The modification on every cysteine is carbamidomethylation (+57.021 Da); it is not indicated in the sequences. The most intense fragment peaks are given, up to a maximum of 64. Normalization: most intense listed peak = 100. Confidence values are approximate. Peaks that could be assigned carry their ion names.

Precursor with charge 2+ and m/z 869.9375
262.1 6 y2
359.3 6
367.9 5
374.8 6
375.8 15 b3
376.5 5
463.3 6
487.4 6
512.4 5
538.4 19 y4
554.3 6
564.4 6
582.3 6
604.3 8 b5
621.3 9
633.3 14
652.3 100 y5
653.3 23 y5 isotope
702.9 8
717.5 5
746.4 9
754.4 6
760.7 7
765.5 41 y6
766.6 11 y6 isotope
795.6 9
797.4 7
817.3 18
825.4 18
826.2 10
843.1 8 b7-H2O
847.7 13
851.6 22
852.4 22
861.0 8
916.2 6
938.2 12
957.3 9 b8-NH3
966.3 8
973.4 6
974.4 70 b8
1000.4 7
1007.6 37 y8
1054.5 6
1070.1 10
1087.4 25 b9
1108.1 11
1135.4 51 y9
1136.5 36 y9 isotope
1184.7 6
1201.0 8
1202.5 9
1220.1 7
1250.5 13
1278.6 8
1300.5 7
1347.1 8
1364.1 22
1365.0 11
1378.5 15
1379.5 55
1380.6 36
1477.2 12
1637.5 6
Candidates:
  LDM(+15.99)DIQEILNYISR: 99%
Formula: C75H123N19O26S
Calculated monoisotopic mass: 1737.8607 Da
Intensity explained: 46%
Protein match: Phosphatidylinositol 3,4,5-trisphosphate 5-phosphatase 2 (INPPL1, O15357)
Protein positions: 612-625
Species: Homo sapiens
Measured neutral mass: 1737.860 Da
Order not fixed by the main ion series: L1-M3, D4-I5, E7-I8, Y11-I12, S13-R14

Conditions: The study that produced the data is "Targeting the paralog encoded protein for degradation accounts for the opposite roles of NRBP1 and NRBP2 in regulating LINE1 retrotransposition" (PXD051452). The sample was sourced from Homo sapiens. Sample conditions: strain: MCF-7; material: cells; extract: immunoprecipitate, in-gel trypsin digest. Protein cleavage by trypsin. Fragments were measured at unit resolution, so match them within 0.5 m/z.